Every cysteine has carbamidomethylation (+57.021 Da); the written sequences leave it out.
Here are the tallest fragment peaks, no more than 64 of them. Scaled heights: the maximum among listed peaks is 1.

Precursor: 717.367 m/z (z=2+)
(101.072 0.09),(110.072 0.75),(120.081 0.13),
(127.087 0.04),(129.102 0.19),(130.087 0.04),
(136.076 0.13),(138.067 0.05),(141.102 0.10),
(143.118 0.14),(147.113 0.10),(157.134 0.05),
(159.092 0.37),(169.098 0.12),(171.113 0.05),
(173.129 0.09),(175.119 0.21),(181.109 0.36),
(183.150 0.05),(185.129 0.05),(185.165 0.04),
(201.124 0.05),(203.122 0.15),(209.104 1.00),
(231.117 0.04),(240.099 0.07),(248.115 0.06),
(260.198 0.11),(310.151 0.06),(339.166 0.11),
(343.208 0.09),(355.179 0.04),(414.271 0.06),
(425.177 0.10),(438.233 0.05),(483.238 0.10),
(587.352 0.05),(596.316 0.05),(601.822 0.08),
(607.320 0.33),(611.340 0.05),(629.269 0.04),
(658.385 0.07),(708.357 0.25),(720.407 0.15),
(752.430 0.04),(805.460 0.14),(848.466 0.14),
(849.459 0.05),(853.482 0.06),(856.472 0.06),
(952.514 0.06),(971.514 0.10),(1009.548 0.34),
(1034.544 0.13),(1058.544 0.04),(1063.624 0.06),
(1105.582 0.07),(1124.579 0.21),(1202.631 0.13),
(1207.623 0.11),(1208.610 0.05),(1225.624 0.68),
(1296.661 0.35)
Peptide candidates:
  HATDGFFAAVLER [99%]
Modifications: none | Molecular formula: C65H96N18O19 | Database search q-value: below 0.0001 | Neutral mass: 1432.719 Da
Peak labels: y1 (175.119); y5 (587.352); y6 (658.385); y7 (805.460); y9 (1009.548); y10 (1124.579); y11 (1225.624); y12 (1296.661); b2 (209.104); b3 (310.151); b4 (425.177); b6 (629.269); y11-H2O (1207.623); a2 (181.109); prec-H2O^2 (708.357); int(AV-CO) (143.118); int(AV) (171.113); immonium H (110.072); immonium F (120.081)

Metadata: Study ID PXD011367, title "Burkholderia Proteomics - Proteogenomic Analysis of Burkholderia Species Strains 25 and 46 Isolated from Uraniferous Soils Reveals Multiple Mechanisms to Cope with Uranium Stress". organism=Burkholderia sp. H5.7(2011). Experimental condition: strain: SRS-46; genome: SAMN08567954; material: cells; treatment: untreated (no uranium); dose: 0 µM uranium; time: 1 day; medium: 4 M medium with 0.04% yeast extract. Digestion was done with trypsin. MS/MS acquired on Q Exactive.